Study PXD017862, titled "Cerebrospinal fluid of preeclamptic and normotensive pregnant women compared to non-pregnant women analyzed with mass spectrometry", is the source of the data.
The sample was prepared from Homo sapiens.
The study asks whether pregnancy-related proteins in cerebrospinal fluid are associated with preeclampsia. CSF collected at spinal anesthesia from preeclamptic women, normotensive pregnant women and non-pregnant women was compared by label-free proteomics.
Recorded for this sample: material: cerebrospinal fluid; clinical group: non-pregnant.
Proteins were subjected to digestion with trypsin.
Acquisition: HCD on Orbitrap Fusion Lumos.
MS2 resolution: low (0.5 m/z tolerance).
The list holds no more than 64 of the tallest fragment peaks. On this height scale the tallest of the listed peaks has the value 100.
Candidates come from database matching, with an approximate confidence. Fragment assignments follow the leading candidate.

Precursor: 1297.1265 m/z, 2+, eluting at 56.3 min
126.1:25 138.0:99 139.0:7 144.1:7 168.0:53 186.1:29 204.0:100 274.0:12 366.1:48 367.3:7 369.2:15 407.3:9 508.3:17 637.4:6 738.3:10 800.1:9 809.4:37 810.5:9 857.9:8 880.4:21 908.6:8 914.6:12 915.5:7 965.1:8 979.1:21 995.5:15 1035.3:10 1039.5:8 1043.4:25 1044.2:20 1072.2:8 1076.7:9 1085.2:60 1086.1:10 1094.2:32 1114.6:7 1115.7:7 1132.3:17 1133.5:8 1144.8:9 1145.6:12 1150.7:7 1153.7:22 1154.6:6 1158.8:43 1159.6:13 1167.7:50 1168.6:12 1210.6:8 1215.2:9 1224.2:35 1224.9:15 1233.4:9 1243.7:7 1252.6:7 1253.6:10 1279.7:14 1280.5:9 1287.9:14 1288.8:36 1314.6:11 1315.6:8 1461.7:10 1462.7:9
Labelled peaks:
- 407.3: y3 +FLK
- 508.3: y4 +T
- 637.4: y5 +E
- 880.4: y7 +NE
- 995.5: y8 +D
- 1279.7: y10 +FH
- 369.2: b3 +LVR
- 809.4: b7
- 908.6: b8 +V
- 1039.5: b9 +M
- 1243.7: b11 +CT
- 1314.6: b12 +A
- 1461.7: b13 +F
- 800.1: b14 2+ +H
- 914.6: b16 2+ +DN
- 979.1: b17 2+ +E
- 1043.4: b18 2+ +E
- 1094.2: b19 2+ +T
- 1167.7: b20 2+ +F
- 1224.2: b21 2+ +L
- 1287.9: prec-H2O 2+
- 810.5: b7 isotope
- 1280.5: y10 isotope
- 1315.6: b12 isotope
- 1462.7: b13 isotope
Proposed peptides:
#1 LVRPEVDVMCTAFHDNEETFLK: 99%
Formula: C114H177N29O36S2
Calculated monoisotopic mass: 2592.2352 Da
Mass error: +1.2 ppm
Matched intensity: 34%
Backbone bonds with an ion: 15 of 21
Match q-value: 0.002
Measured neutral mass: 2592.238 Da
Residues whose order the peaks leave open: L1-R3, P4-D7, C10-T11